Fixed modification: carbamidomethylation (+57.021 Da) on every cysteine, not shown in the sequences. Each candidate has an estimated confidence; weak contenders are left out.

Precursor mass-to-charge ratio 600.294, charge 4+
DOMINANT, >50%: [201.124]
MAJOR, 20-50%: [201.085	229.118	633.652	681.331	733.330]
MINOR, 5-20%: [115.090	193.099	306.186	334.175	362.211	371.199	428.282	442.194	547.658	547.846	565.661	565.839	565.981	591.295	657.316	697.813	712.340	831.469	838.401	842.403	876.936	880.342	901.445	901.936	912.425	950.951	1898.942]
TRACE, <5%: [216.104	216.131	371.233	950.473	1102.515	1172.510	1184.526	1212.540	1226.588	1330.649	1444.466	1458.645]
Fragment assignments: 201.124: a2 | 229.118: b2 | 362.211: y3 | 442.194: internal-PTNE | 633.652: y16+++ | 657.316: y17+++ | 842.403: y7 | 901.445: y15++ | 1898.942: y16
Likeliest peptide: DIEAAPTNEKVEMKDHLDSQK [90%]
Modifications: none; Matched intensity: 40%; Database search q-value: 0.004; Neutral mass: 2397.147 Da

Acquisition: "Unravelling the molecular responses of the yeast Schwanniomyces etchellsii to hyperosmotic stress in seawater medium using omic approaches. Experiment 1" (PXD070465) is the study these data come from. Cells lysed, protein cleaned on 1D SDS-PAGE gel, trypsin digestion; nanoLC C18, 45 min gradient, TripleTOF 6600plus in SWATH mode, spectral library from gel slices. Sample details: organism: Schwanniomyces etchellsii; strain: CECT 11406; material: yeast cells. The sample was digested using trypsin. The data come from TripleTOF 6600+.